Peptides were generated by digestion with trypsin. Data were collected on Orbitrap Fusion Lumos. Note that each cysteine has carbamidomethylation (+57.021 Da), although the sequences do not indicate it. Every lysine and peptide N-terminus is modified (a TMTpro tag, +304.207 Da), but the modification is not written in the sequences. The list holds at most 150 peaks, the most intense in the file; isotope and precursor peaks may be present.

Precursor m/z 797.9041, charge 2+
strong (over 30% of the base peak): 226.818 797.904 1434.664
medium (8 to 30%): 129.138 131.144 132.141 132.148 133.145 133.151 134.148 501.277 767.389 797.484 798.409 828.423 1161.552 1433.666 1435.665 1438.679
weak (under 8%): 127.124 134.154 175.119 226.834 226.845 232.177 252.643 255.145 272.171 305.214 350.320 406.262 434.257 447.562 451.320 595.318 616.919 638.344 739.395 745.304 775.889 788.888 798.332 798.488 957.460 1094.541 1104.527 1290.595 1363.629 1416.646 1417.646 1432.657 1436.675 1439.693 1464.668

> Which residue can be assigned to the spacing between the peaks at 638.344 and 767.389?
It works out to 129.045, which fits glutamine (Q) with deamidation (residue mass 129.043).

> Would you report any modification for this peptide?
Yes; deamidation on Q4.

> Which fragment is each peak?
* 175.119 = y1
* 272.171 = y2
* 501.277 = y4
* 828.423 = y7
* 957.460 = y8
* 1104.527 = y9
* 1161.552 = y10
* 434.257 = b1
* 638.344 = b3
* 767.389 = b4
* 1094.541 = b7
* 255.145 = y2-NH3
* 406.262 = a1
* 739.395 = a4
* 788.888 = precursor-H2O 2+
* 797.904 = precursor 2+
* 305.214 = whole tag
* 127.124 = reporter ion
* 129.138 = reporter ion
* 131.144 = reporter ion
* 132.141 = reporter ion
* 132.148 = reporter ion
* 133.145 = reporter ion
* 133.151 = reporter ion
* 134.148 = reporter ion
* 134.154 = reporter ion
* 798.409 = precursor 2+ iso1

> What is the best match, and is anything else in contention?
EGFQ[+0.9840]PTETQPR
Confidence in the match: almost certain

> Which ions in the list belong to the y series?
y1, y2, y4, y7, y8, y9 and y10.

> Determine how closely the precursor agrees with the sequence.
The expected m/z is 797.9052, making the error -1.4 ppm.